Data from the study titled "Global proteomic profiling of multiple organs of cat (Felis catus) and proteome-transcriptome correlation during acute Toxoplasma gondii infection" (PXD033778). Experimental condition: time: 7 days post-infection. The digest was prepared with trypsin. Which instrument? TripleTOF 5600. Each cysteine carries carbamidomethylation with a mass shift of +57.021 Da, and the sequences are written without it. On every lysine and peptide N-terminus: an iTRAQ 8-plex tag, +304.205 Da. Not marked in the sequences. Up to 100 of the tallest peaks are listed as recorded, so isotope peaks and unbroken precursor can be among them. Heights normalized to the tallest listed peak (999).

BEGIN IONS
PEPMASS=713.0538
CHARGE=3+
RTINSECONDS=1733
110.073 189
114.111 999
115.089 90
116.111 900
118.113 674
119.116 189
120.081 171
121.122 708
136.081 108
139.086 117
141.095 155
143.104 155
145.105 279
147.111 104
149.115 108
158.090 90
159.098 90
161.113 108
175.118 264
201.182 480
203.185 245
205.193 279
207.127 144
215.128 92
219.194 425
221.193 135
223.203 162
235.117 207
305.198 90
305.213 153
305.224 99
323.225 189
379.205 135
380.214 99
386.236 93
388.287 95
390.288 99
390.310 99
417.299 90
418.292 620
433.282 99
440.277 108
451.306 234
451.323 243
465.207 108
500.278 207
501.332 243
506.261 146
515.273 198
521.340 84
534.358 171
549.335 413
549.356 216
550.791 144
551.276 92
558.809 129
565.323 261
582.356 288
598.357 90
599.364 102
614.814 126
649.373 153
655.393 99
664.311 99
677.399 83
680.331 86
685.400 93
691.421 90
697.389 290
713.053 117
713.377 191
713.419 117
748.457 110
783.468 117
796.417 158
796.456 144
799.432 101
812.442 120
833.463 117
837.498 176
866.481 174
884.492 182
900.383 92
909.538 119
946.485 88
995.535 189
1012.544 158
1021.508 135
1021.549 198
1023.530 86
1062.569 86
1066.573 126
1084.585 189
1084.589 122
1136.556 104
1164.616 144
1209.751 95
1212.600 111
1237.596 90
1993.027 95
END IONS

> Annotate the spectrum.
110.073 (imm(H)), 114.111 (reporter ion), 116.111 (reporter ion), 118.113 (reporter ion), 119.116 (reporter ion), 121.122 (reporter ion), 305.213 (intact tag), 418.292 (b1), 451.323 (y1), 501.332 (b2-CH4SO), 506.261 (b6-H2O²⁺), 515.273 (b6²⁺), 550.791 (b7²⁺), 565.323 (b2), 582.356 (y2), 614.814 (b8²⁺), 697.389 (y3), 713.053 (parent³⁺), 796.456 (y4), 799.432 (b4), 909.538 (y5)

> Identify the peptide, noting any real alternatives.
IM[Oxidation]PHTEAQIVDMK (very strong)